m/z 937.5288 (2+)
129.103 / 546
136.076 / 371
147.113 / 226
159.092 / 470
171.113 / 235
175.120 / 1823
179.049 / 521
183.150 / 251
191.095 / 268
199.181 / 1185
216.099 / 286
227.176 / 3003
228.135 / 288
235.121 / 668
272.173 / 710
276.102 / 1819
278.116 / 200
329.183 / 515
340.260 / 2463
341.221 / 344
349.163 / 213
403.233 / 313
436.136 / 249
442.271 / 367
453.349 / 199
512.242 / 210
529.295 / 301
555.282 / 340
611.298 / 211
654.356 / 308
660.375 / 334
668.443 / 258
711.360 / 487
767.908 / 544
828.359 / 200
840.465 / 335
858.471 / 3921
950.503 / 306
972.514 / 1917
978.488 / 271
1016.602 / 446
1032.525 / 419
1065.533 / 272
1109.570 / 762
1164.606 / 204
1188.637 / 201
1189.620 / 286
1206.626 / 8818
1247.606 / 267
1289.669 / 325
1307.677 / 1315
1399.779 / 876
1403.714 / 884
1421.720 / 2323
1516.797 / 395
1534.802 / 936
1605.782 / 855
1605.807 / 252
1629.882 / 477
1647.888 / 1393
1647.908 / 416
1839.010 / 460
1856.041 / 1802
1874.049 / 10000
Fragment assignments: 175.120: y1 +R | 403.233: y3 +LD | 660.375: y6 +GTV | 858.471: y8 +PT | 972.514: y9 +N | 1109.570: y10 +H | 555.282: y10++ | 1206.626: y11 +P | 1307.677: y12 +T | 1421.720: y13 +N | 711.360: y13++ | 1534.802: y14 +L | 767.908: y14++ | 1647.888: y15 +L | 227.176: b2 +LI | 340.260: b3 +L | 453.349: b4 +L | 668.443: b6 +NT | 1016.602: b9 +PHN | 840.465: y8-H2O | 1289.669: y12-H2O | 1403.714: y13-H2O | 1516.797: y14-H2O | 1629.882: y15-H2O | 199.181: a2 | 1874.049: prec | 216.099: NT internal | 228.135: LN internal | 235.121: PH internal | 329.183: LNT internal | 341.221: LLN internal | 349.163: PHN internal | 442.271: LLNT internal
Peptide call: LILLNTPHNPTGTVLDR (99%)
Modified residues: none
Chemical formula: C83H140N24O25
Calculated monoisotopic mass: 1873.0421 Da
Precursor mass error: +0.5 ppm
Intensity explained: 77%
Protein: N-succinyldiaminopimelate aminotransferase DapC (dapC, A0ABY3Z2N7)
Organism: Streptomyces rimosus
Precursor neutral mass: 1873.043 Da

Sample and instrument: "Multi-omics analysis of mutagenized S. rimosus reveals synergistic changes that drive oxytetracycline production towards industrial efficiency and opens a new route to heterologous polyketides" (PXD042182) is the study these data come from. This one is from Streptomyces rimosus subsp. rimosus. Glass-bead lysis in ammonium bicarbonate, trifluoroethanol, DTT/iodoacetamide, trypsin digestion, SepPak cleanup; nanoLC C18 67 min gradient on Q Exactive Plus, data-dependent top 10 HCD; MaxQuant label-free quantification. Conditions of this sample: material: cells. Digestion was done with trypsin. Fragment m/z values are singly charged equivalents where a charge could be assigned, and as recorded otherwise.